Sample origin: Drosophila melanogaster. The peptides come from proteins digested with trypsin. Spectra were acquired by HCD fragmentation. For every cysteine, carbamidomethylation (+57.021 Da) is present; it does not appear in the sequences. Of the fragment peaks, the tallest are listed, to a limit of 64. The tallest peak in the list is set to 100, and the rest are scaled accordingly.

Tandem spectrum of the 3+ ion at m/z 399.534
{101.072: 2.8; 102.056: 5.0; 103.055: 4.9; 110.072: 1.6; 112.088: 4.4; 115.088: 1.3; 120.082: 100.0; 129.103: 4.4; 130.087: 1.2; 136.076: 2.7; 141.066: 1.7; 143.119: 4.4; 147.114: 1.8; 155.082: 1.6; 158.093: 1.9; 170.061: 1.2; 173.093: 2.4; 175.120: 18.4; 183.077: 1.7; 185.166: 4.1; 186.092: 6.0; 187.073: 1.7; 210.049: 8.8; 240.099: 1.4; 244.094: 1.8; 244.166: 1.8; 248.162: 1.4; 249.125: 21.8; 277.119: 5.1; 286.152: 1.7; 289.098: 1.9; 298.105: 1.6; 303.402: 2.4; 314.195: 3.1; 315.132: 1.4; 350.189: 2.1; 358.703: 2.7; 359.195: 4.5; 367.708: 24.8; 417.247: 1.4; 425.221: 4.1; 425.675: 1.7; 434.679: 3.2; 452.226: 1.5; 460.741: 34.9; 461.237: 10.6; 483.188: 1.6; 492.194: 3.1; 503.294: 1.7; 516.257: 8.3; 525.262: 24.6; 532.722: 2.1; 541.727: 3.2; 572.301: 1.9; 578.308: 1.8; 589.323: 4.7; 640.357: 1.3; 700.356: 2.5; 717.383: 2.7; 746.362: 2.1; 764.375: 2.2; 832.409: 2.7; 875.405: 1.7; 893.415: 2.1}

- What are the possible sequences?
  * FEADQQFRR: 0.99

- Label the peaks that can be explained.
  175.120 y1 | 367.708 y5++ | 425.221 y6++ | 460.741 y7++ | 525.262 y8++ | 277.119 b2 | 158.093 y1-NH3 | 314.195 y2-NH3 | 589.323 y4-NH3 | 717.383 y5-NH3 | 359.195 y5-NH3++ | 832.409 y6-NH3 | 452.226 y7-NH3++ | 516.257 y8-H2O++ | 249.125 a2 | 187.073 AD internal | 244.094 DQ internal | 315.132 ADQ internal | 101.072 imm Q | 102.056 imm E | 112.088 imm R-NH3 | 120.082 imm F

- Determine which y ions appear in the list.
  y1, y5, y6, y7 and y8.

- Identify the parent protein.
  NADH dehydrogenase [ubiquinone] 1 beta subcomplex subunit 10 (ND-PDSW, Q9VQR2), residues 63 to 71; it is shared, with other genes numbering 1.